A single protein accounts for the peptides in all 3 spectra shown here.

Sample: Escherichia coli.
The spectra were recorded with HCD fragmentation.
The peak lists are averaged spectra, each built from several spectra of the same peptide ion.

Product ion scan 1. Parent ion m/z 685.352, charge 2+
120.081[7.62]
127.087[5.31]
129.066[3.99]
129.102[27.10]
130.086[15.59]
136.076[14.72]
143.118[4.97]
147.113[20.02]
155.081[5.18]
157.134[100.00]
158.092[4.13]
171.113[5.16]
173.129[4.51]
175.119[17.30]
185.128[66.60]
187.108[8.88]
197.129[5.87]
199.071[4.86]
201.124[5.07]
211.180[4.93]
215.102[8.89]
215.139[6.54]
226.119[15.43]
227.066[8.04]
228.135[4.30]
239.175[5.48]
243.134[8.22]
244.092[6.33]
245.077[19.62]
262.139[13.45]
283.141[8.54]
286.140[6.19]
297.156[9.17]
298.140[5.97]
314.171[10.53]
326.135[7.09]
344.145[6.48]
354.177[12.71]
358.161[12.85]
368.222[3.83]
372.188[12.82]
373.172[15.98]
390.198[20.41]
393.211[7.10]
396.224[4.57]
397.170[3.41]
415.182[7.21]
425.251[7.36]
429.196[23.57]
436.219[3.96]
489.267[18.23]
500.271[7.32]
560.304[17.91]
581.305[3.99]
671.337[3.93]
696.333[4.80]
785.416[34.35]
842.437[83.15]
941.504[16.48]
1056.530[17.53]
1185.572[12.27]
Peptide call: ALEDVGPQAVQDK
Reliability: 0.99
Identified fragments:
147.113,y1 +K
262.139,y2 +D
390.198,y3 +Q
489.267,y4 +V
560.304,y5 +A
785.416,y7 +PQ
393.211,y7(2+)
842.437,y8 +G
941.504,y9 +V
1056.530,y10 +D
1185.572,y11 +E
185.128,b2 +AL
314.171,b3 +E
429.196,b4 +D
129.102,y1-H2O
130.086,y1-NH3
372.188,y3-H2O
373.172,y3-NH3
671.337,y6-NH3
157.134,a2
127.087,int. GP-CO
143.118,int. AV-CO
155.081,int. GP
171.113,int. AV
187.108,int. DV-CO
215.102,int. DV
215.139,int. LE-CO
226.119,int. PQ
227.066,int. ED-H2O
228.135,int. VQ
243.134,int. LE
244.092,int. QD
245.077,int. ED
283.141,int. GPQ
297.156,int. PQA
326.135,int. EDV-H2O
344.145,int. EDV
354.177,int. GPQA
358.161,int. LED
396.224,int. PQAV

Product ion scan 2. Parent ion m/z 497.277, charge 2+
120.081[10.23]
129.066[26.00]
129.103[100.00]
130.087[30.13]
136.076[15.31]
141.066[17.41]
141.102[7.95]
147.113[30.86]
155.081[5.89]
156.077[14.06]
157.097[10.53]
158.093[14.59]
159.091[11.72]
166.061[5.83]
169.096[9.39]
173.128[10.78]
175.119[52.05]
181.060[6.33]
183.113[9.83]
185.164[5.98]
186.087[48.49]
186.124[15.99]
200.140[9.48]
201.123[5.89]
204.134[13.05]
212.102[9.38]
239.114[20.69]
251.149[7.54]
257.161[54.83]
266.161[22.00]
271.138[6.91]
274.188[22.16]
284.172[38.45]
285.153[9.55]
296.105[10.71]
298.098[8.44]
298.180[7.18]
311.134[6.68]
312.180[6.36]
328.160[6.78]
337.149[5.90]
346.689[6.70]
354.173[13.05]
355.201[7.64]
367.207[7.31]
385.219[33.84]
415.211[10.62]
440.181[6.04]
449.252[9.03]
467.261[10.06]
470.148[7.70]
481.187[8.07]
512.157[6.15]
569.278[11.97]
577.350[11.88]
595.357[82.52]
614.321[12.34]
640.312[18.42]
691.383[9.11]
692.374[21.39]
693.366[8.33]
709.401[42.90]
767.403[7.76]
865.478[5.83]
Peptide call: AGGVNPLTHK
Reliability: 0.99
Identified fragments:
147.113,y1 +K
284.172,y2 +H
385.219,y3 +T
595.357,y5 +PL
298.180,y5(2+)
709.401,y6 +N
355.201,y6(2+)
129.066,b2 +AG
186.087,b3 +G
285.153,b4 +V
129.103,y1-H2O
130.087,y1-NH3
266.161,y2-H2O
367.207,y3-H2O
577.350,y5-H2O
691.383,y6-H2O
346.689,y6-NH3(2+)
692.374,b8-H2O
693.366,b8-NH3
158.093,a3
257.161,a4
157.097,int. GV
212.102,int. NP
239.114,int. TH
271.138,int. GVN
328.160,int. GGVN
449.252,int. PLTH

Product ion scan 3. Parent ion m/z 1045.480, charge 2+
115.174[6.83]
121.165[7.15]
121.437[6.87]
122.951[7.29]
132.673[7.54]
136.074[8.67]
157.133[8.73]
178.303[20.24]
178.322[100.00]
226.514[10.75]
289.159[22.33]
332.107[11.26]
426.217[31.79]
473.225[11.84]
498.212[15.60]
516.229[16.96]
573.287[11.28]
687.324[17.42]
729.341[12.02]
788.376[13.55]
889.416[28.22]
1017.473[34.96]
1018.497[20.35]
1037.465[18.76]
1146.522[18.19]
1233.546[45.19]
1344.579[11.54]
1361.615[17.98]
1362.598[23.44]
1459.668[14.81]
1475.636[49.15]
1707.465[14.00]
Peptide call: ALSDEVNQSEQTTNFHNR
Reliability: 0.99
Identified fragments:
289.159,y2 +NR
426.217,y3 +H
573.287,y4 +F
687.324,y5 +N
788.376,y6 +T
889.416,y7 +T
1017.473,y8 +Q
1146.522,y9 +E
1233.546,y10 +S
1361.615,y11 +Q
1475.636,y12 +N
516.229,b5
729.341,b7 +VN
1344.579,y11-NH3
498.212,b5-H2O
157.133,a2
332.107,int. SDE
1362.598,y11 iso1

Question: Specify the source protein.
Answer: Glutaminase 1 (glsA1, P77454).

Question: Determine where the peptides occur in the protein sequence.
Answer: ALEDVGPQAVQDK (76-88), ALSDEVNQSEQTTNFHNR (152-169), AGGVNPLTHK (214-223).

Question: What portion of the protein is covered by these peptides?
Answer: Covered residues: 41/310 (13%).